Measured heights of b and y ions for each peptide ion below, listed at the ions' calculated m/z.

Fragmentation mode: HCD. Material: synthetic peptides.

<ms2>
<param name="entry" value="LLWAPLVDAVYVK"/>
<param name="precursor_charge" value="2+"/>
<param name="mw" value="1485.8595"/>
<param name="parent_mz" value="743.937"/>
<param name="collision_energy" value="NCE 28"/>
<moz>147.113 227.175 246.181 409.245 413.255 453.768 484.292 502.295 508.313 537.813 579.350 581.345 630.853 687.395 694.377 793.445 906.529 979.561 1003.582 1074.619 1078.630 1260.699 1373.783</moz>
<abundance>0.01 0.15 0.01 0.04 0.30 0.01 0.29 0.50 0.02 0.04 0.04 0.01 0.04 0.01 0.05 0.07 0.04 0.01 1.00 0.25 0.01 0.19 0.01</abundance>
<ion>"y1+" "b2+" "y2+" "y3+" "b3+" "y8++" "b4+" "y9++" "y4+" "y10++" "y5+" "b5+" "y11++" "y12++" "y6+" "y7+" "y8+" "b9+" "y9+" "y10+" "b10+" "y11+" "y12+"</ion>
</ms2>

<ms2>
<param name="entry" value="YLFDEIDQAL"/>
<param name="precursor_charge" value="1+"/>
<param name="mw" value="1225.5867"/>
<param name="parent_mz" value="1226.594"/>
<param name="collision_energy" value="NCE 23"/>
<moz>277.155 331.198 424.223 446.225 539.250 559.309 668.293 688.351 781.377 803.378 896.404 950.447 1024.462 1095.499</moz>
<abundance>0.02 0.02 0.02 0.02 0.06 0.08 0.28 0.04 0.42 0.03 0.35 0.09 0.54 1.00</abundance>
<ion>"b2+" "y3+" "b3+" "y4+" "b4+" "y5+" "b5+" "y6+" "b6+" "y7+" "b7+" "y8+" "b8+" "b9+"</ion>
</ms2>

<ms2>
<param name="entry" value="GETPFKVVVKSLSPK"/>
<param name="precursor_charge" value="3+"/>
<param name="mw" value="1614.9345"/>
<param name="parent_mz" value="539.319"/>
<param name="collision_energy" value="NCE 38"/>
<moz>147.113 187.071 244.166 288.119 330.208 331.198 379.742 429.276 478.811 479.274 531.314 542.858 586.837 616.392 659.409 664.919 715.443 758.477 759.404 857.545 956.614 1084.709 1231.777</moz>
<abundance>0.28 1.00 0.79 0.13 0.07 0.32 0.04 0.03 0.05 0.01 0.46 0.18 0.01 0.14 0.35 0.18 0.06 0.22 0.10 0.26 0.21 0.08 0.03</abundance>
<ion>"y1+" "b2+" "y2+" "b3+" "y6++" "y3+" "y7++" "y8++" "y9++" "b9++" "y5+" "y10++" "b11++" "y11++" "y6+" "y12++" "y13++" "y7+" "b7+" "y8+" "y9+" "y10+" "y11+"</ion>
</ms2>

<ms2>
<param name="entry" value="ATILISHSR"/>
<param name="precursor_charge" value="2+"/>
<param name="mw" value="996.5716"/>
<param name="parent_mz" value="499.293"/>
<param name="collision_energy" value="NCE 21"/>
<moz>173.092 175.119 243.625 262.151 286.176 300.167 356.709 399.210 399.260 413.251 463.775 486.242 512.344 599.326 712.410 736.435 823.467 825.494</moz>
<abundance>0.15 0.04 0.01 0.13 0.31 0.03 0.32 0.17 0.48 0.88 0.23 0.96 0.16 1.00 0.69 0.04 0.02 0.21</abundance>
<ion>"b2+" "y1+" "y4++" "y2+" "b3+" "y5++" "y6++" "y3+" "b4+" "y7++" "y8++" "y4+" "b5+" "y5+" "y6+" "b7+" "b8+" "y7+"</ion>
</ms2>